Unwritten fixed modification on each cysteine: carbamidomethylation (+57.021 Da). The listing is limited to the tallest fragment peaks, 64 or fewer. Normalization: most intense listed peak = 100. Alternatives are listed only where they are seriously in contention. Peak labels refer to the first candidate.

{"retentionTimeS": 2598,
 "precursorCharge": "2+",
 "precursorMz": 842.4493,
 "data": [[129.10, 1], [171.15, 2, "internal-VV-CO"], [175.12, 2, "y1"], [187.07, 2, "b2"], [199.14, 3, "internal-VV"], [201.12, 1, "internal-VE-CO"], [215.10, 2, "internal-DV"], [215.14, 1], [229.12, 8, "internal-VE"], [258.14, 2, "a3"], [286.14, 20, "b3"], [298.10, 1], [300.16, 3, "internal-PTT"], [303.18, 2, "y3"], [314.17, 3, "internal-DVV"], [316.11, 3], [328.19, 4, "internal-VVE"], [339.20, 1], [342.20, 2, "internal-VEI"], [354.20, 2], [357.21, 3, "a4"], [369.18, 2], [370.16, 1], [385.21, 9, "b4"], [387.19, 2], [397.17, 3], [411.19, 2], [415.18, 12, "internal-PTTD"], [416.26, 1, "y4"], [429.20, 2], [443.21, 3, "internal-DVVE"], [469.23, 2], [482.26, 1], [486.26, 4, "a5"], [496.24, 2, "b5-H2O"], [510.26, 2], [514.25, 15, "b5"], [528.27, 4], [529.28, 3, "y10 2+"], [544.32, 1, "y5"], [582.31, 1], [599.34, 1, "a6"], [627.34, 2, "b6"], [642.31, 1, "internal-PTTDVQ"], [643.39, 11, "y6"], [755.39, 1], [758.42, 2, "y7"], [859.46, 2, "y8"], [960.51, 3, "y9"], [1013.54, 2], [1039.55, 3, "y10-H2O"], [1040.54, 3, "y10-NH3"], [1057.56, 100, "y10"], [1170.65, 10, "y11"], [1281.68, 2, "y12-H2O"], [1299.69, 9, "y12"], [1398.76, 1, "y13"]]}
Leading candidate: ADVVEIPTTDVQLGAR (firm)
Modifications: none
Precursor error: +0.1 ppm
Intensity explained: 89%
Neutral mass: 1682.884 Da
Order not shown by the fragments: A1-D2, G14-A15

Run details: The biological source of the sample is Prevotella intermedia ATCC 25611 = DSM 20706. Conditions of this sample: strain: ATCC 25611; medium: brain-heart infusion and tryptic soy broth with hemin, vitamin K and cysteine; time: 24 h growth. Digestion: trypsin. The peptides were measured on Orbitrap Fusion Lumos.